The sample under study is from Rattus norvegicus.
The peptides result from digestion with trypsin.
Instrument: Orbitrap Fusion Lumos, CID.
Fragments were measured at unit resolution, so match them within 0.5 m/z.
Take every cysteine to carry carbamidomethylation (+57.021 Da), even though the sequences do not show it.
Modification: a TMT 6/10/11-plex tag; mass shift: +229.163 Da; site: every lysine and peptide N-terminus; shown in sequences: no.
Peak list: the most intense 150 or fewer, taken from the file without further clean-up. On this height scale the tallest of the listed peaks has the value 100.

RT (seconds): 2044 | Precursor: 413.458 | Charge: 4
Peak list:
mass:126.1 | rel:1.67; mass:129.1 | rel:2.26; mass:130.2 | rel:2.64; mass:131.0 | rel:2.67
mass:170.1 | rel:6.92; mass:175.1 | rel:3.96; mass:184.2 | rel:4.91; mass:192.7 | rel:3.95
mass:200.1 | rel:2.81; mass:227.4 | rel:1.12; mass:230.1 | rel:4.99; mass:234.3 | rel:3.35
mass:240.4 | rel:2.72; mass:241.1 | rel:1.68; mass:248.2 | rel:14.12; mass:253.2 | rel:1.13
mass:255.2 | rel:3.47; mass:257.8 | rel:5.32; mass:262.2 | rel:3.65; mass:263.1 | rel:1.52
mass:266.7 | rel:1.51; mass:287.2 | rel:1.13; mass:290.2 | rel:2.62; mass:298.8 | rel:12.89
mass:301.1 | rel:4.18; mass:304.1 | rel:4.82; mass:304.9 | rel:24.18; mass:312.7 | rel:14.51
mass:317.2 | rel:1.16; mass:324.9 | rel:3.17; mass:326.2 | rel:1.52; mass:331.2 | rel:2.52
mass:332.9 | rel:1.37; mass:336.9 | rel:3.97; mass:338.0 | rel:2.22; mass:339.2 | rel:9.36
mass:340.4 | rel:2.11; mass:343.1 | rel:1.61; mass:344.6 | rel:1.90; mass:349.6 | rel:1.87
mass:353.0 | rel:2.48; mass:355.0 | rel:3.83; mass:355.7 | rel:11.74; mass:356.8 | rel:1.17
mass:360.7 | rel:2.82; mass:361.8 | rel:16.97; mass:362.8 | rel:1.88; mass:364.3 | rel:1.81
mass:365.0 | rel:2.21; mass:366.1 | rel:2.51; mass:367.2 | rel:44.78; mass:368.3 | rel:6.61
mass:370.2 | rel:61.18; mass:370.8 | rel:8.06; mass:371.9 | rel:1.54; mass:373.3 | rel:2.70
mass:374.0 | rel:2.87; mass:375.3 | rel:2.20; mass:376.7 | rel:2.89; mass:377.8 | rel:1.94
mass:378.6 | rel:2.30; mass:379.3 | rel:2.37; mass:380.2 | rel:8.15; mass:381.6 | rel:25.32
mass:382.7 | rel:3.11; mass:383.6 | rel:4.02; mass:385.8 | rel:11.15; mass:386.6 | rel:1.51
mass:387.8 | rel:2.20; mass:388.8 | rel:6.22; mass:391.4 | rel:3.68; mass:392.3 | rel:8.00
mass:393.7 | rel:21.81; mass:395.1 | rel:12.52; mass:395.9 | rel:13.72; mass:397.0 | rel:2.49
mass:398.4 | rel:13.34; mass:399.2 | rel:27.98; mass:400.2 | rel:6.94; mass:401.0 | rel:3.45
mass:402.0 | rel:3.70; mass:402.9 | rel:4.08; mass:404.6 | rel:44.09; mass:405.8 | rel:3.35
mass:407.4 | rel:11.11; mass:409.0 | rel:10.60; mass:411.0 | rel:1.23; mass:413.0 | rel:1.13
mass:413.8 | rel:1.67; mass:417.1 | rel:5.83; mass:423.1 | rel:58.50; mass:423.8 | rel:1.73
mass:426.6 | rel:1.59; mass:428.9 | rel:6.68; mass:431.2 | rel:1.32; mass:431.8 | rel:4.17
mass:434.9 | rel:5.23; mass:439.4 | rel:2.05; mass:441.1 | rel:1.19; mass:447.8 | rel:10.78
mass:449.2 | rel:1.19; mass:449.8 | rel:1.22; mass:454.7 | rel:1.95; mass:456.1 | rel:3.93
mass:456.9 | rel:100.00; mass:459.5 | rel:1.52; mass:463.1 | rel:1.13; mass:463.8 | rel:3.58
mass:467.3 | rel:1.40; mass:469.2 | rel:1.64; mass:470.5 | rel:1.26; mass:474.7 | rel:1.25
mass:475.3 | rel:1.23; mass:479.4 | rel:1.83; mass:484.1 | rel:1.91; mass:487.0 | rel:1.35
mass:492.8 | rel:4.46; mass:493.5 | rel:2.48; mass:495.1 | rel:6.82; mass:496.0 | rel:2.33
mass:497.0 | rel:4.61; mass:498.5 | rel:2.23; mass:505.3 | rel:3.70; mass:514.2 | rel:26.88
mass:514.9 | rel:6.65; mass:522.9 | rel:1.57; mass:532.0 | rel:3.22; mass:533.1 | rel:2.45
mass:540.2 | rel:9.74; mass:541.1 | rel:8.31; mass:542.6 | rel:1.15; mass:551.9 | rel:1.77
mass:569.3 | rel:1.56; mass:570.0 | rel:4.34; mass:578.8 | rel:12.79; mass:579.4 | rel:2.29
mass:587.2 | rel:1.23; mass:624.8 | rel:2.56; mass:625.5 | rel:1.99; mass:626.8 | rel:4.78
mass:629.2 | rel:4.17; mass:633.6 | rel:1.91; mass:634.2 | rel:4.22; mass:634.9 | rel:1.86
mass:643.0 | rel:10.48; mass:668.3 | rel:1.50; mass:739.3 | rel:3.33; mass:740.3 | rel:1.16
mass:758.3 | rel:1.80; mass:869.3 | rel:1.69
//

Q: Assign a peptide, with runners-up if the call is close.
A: HQEDLREDHSR
Conf.: very strong, 99%

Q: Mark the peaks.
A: 175.1 y1, 262.2 y2, 399.2 y3, 514.2 y4, 456.9 y7^2, 304.9 y7^3, 578.8 y9^2, 643.0 y10^2, 367.2 b1, 248.2 b2^2, 312.7 b3^2, 739.3 b4, 370.2 b4^2, 447.8 y7-H2O^2, 423.1 y10-H2O^3, 339.2 a1, 380.2 b7^3 or y9-H2O^3, 409.0 prec-H2O^4, 368.3 b1 M+1, 740.3 b4 M+1

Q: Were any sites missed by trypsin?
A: The sequence shows 1: after R6.

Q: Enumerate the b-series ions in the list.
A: b1, b2, b3 and b4.

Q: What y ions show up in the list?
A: y1, y2, y3, y4, y7, y9 and y10.

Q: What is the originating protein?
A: Asialoglycoprotein receptor 1 (Asgr1, P02706), residues 111 to 121.